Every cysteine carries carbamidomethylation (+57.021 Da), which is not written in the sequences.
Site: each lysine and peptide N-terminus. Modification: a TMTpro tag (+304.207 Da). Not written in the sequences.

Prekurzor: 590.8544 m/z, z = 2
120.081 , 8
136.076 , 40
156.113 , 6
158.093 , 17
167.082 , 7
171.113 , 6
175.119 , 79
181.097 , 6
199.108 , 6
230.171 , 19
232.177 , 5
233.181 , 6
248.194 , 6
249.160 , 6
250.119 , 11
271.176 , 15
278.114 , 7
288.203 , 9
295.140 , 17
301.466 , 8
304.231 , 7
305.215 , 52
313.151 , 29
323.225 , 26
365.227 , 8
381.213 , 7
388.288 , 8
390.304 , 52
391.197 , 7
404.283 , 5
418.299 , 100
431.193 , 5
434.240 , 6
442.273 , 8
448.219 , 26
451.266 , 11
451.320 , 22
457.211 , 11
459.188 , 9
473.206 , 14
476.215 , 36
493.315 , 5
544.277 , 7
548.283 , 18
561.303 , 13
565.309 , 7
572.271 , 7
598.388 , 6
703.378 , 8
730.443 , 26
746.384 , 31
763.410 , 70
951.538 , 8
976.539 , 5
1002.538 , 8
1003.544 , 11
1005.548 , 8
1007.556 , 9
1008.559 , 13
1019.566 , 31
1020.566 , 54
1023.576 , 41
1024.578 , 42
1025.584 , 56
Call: IPTNYLR (confidence 99%)
Modified residues: only the fixed ones
Backbone bonds with an ion: 5 of 6
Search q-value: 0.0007
Observed mass: 1179.694 Da
Assigned peaks:
136.076  Imm-Y
158.093  y1-NH3
175.119  y1
271.176  y2-NH3
288.203  y2
295.140  int(PTN-H2O)
305.215  intact tag
313.151  int(PTN)
390.304  a1
391.197  int(NYL)
418.299  b1
434.240  y3-NH3
451.266  y3
476.215  int(PTNY)
548.283  y4-NH3
565.309  y4
598.388  b3-H2O
730.443  b4
746.384  y6-NH3
763.410  y6

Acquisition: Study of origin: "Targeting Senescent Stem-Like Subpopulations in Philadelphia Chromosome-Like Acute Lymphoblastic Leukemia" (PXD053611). The sample originates from Mus musculus. Sample details: run type: fraction series; material: leukemia cells from xenograft; health: CRLF2-rearranged Ph-like B-cell acute lymphoblastic leukemia; treatment: ruxolitinib in vivo; extract: TiO2 phosphopeptide enrichment; mixed channels: ruxolitinib 0, 3, 7, 28, 56 days in two xenograft models; fraction: 17. Proteins were digested with trypsin. Acquisition details: instrument Q Exactive HF, fragmentation HCD.